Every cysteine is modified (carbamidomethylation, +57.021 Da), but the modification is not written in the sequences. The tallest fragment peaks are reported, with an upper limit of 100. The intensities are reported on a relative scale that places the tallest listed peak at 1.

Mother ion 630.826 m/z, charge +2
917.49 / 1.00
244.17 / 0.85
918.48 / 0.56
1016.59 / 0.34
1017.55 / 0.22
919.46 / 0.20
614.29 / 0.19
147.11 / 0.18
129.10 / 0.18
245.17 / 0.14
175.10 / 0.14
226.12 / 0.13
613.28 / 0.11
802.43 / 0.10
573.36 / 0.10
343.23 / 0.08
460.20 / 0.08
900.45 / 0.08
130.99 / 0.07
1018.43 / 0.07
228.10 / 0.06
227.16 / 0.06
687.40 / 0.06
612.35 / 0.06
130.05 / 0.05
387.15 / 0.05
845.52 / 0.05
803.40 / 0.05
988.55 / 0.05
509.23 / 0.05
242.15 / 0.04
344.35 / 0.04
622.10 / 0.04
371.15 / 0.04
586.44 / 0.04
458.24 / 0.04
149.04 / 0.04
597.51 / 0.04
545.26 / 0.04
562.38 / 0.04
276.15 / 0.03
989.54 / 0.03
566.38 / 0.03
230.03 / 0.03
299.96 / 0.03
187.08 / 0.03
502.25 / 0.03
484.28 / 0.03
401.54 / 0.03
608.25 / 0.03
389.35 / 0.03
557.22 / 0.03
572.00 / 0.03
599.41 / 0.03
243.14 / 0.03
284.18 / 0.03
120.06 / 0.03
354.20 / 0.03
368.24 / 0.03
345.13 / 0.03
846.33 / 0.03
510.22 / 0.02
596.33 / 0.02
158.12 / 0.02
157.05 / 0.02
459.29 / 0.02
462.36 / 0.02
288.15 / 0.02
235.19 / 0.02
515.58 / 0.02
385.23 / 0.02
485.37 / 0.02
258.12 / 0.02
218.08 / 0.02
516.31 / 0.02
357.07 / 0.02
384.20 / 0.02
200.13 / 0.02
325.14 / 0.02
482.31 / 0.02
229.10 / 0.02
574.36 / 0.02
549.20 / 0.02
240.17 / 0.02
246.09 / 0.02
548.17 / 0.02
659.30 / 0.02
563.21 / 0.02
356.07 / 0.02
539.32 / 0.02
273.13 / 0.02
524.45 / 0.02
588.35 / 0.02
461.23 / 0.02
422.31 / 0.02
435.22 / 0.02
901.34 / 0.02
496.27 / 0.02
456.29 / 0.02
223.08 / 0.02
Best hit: RATMINDDVPK as its M+1 isotope - high, 90% / SRLTDVTEDPK - very low, 5%
Different peptides fit this precursor.
Modified residues: none | Formula: C52H90N16O18S | Monoisotopic mass: 1258.6340 Da | Backbone bonds with an ion: 6 of 10 | Neutral mass: 1259.637 Da (M+1 peak)
Assigned peaks for the leading candidate: 129.10 y1-H2O+ or a1+, 147.11 y1+, 200.13 a2+, 226.12 y2-H2O+, 228.10 b2+, 244.17 y2+, 343.23 y3+, 458.24 y4+, 460.20 b4+, 461.23 b4+ iso1, 573.36 y5+ or b5+, 802.43 b7+, 803.40 b7+ iso1, 900.45 b8-NH3+, 901.34 b8-NH3+ iso1, 917.49 b8+, 918.48 b8+ iso1, 988.55 a9+, 1016.59 b9+, 1017.55 b9+ iso1

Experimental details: The analysed material came from Trypanosoma brucei. Conditions of this sample: strain: procyclic form 29-13; material: mitochondrial extract; extract: streptavidin pulldown of biotinylated proteins; genotype: RESC6-TurboID, RESC14 RNAi. Digestion was done with trypsin. The mass spectrometer used was Orbitrap Fusion Lumos, with HCD as the fragmentation method. Low-resolution MS/MS; allow 0.5 m/z on fragment masses.